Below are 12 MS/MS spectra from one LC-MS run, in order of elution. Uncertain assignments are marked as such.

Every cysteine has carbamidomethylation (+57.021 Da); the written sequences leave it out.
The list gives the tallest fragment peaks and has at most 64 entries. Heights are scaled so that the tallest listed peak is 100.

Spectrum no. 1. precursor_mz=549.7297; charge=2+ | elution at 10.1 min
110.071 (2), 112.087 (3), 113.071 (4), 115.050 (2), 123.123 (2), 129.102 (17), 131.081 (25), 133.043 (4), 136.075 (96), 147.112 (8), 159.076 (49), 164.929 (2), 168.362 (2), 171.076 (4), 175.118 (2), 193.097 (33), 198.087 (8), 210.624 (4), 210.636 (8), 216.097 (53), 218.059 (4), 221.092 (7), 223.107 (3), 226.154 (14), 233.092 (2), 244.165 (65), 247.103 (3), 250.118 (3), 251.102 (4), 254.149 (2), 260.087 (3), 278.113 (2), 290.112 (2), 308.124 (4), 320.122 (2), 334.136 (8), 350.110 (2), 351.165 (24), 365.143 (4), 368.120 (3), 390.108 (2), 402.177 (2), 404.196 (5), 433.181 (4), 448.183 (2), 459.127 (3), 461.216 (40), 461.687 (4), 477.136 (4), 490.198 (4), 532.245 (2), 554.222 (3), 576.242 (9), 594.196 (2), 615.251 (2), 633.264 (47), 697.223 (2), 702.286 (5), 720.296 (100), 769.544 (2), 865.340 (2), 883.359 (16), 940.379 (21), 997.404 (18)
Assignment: not identified

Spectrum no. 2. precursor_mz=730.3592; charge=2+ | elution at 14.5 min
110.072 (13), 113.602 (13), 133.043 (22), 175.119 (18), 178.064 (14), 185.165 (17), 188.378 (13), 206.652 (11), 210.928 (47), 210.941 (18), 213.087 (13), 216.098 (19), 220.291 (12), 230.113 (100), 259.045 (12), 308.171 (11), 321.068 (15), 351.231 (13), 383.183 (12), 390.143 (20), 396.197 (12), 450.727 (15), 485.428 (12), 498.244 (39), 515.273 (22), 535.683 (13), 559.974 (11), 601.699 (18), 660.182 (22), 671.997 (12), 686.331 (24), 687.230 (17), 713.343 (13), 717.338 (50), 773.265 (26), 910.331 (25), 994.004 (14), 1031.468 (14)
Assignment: none found

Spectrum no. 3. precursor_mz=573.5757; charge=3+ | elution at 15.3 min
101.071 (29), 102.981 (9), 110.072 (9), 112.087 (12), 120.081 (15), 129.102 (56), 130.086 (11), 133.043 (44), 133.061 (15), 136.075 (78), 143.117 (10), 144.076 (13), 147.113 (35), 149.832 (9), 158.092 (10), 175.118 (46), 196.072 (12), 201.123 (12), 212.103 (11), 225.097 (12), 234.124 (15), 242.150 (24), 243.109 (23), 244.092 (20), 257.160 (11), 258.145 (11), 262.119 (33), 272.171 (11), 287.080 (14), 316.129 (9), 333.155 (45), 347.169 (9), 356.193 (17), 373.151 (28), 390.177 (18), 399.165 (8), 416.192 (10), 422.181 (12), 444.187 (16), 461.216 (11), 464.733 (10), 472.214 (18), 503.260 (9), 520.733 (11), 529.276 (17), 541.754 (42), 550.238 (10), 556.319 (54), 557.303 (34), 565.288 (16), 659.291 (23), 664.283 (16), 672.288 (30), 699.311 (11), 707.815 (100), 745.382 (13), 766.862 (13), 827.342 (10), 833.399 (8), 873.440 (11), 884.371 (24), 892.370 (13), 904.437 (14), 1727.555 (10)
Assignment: no peptide assigned

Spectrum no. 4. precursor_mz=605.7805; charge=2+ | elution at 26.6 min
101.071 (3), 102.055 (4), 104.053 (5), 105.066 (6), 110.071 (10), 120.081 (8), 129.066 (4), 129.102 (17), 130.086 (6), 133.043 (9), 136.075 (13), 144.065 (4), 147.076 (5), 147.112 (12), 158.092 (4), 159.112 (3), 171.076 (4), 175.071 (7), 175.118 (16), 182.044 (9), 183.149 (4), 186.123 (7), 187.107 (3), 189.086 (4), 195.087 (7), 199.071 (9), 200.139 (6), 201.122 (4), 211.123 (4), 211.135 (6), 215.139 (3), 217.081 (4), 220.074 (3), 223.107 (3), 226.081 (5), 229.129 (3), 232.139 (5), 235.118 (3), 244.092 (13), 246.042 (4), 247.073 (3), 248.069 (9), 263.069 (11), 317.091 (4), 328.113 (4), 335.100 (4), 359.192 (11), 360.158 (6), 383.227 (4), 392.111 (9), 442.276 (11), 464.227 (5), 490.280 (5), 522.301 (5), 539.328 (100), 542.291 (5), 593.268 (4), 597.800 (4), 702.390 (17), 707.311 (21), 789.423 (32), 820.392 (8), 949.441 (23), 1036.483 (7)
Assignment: none found

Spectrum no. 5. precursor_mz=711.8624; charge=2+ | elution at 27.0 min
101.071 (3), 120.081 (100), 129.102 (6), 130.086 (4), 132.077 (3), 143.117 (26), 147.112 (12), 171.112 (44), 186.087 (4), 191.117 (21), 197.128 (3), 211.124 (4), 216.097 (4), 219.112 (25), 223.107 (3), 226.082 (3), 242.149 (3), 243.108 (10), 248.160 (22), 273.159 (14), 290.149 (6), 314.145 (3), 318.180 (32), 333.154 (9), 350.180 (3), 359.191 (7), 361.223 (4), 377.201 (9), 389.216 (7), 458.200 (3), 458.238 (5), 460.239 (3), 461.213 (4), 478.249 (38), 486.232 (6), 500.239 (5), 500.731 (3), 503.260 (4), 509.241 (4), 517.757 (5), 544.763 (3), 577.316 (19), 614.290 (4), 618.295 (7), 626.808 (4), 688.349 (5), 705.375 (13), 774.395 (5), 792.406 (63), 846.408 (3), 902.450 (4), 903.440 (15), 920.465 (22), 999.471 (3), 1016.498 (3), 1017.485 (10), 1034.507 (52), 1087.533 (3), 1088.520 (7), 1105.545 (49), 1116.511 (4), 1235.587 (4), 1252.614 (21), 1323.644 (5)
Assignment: no peptide assigned

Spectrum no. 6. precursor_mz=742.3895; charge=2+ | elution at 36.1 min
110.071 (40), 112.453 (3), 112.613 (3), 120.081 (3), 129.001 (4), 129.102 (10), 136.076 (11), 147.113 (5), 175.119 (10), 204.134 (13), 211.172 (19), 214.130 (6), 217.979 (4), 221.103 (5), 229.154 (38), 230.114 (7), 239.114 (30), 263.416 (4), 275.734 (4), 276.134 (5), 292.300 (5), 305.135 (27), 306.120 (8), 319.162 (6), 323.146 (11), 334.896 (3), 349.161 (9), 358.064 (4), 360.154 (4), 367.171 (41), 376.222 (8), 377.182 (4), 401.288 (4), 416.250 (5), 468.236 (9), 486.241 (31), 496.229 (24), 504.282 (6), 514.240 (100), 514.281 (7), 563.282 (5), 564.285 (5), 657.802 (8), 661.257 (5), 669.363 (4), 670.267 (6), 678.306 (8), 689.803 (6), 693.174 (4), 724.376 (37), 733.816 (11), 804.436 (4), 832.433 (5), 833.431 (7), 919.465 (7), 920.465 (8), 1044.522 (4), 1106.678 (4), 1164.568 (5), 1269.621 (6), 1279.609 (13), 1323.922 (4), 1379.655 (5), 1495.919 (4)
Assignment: no reliable match

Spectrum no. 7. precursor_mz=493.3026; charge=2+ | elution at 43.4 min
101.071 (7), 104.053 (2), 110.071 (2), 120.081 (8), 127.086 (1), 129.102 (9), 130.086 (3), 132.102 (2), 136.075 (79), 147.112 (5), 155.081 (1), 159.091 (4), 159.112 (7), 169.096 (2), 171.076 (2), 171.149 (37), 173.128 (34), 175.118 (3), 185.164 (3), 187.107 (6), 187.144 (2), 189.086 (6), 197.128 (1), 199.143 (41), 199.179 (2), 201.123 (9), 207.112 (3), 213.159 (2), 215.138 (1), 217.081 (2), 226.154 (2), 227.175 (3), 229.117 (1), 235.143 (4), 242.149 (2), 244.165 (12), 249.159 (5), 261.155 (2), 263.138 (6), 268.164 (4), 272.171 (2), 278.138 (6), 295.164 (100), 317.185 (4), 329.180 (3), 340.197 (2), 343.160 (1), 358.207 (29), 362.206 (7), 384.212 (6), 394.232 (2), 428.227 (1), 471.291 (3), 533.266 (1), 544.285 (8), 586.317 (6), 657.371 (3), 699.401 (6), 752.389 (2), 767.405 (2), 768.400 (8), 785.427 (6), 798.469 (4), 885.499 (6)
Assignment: no peptide assigned
Seems to contain ions of: TVQLWPGGK, 2+, precursor 493.28. Ions: 147.112 = y1, 201.123 = b2, 261.155 = y3, 329.180 = b3, 358.207 = y4, 544.285 = y5, 657.371 = y6, 785.427 = y7

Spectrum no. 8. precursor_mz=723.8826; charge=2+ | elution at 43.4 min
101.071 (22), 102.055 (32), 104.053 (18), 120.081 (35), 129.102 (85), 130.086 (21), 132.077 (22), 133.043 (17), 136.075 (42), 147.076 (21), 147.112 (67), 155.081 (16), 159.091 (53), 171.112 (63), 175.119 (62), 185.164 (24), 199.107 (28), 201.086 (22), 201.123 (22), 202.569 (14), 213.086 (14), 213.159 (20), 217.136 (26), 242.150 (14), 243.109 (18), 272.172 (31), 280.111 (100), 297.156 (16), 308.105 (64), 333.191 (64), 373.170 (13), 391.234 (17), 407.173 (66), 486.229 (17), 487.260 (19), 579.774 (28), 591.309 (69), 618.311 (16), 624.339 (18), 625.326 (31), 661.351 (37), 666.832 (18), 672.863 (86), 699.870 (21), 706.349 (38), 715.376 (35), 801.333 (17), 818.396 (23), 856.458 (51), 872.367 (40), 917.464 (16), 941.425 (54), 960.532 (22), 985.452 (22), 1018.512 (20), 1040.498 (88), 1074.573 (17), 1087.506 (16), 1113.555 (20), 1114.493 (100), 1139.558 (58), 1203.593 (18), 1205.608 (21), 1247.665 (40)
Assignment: no peptide assigned

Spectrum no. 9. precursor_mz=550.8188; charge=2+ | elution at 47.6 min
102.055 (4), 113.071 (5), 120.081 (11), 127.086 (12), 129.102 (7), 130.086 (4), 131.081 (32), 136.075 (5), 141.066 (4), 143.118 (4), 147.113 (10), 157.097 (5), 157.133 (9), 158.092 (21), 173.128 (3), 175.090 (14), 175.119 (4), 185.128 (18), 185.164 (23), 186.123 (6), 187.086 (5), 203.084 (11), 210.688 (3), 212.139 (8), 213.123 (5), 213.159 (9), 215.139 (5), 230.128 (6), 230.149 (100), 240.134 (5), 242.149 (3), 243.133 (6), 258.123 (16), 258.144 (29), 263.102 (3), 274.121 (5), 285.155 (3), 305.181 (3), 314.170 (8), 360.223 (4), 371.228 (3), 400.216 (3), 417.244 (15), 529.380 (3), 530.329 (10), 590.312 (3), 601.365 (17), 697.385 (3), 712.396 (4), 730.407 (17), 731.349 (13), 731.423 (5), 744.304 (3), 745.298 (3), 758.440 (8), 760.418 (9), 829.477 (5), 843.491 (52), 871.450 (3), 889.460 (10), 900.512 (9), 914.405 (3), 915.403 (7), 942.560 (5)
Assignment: IEKELELAR - 25% or KELLNDLQK - 5% or something unlisted - 70%
More than one sequence is compatible with the scan.
Fragment matches (best match): 158.092 = y1-NH3, 730.407 = y6, 601.365 = y5, 243.133 = b2, 215.139 = a2, 102.055 = immonium E, 175.119 = y1, 712.396 = y6-H2O, 371.228 = b3
Further peaks fit a co-eluting peptide: AMAAGVDNLLK, 2+, precursor 551.80. Ions: 147.113 = y1, 203.084 = b2, 274.121 = b3, 758.440 = y7, 829.477 = y8, 900.512 = y9

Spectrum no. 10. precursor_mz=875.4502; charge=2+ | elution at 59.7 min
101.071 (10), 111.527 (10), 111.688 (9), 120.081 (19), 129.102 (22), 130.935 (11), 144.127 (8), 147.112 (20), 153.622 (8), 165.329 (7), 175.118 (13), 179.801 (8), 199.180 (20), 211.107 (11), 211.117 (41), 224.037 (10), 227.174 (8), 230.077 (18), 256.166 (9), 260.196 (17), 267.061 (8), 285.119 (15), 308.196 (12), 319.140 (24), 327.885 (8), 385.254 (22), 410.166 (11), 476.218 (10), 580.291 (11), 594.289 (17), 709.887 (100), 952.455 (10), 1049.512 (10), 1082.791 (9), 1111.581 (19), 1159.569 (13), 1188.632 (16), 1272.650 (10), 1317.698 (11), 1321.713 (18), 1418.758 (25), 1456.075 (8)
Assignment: no reliable match

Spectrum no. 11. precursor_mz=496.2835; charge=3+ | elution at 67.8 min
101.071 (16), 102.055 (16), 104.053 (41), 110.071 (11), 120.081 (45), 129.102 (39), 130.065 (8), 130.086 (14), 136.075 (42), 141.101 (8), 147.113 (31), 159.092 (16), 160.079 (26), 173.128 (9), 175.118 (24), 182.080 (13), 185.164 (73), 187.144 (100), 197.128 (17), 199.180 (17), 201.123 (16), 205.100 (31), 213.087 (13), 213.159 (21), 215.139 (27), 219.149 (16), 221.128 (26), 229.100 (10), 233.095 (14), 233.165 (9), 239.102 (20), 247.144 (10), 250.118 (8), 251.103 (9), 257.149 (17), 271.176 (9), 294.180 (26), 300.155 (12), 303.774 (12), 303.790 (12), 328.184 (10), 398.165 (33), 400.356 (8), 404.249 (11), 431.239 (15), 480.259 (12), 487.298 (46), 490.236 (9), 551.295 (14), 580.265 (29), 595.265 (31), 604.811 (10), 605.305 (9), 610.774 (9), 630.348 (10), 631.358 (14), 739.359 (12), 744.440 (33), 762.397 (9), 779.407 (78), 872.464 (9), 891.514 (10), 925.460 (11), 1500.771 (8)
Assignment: no reliable match

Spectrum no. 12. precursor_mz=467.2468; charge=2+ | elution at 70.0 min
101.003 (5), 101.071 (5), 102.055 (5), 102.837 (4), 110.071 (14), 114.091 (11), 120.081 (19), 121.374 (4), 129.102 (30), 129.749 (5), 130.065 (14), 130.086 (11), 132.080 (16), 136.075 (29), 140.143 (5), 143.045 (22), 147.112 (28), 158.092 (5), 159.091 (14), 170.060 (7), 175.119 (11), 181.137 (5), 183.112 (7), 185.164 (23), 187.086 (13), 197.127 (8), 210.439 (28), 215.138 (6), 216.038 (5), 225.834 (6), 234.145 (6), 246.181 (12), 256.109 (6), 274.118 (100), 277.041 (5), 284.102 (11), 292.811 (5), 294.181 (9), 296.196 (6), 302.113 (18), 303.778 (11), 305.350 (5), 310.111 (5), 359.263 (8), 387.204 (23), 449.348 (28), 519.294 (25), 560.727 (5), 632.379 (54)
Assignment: no reliable match

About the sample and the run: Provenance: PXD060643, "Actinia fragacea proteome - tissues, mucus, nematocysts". The sample was prepared from Actinia fragacea. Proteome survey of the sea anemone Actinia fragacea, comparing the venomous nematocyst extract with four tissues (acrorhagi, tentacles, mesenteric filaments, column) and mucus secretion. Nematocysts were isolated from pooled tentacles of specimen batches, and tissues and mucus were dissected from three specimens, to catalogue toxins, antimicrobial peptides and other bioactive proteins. Cleaved with trypsin. Data acquired on Q Exactive HF.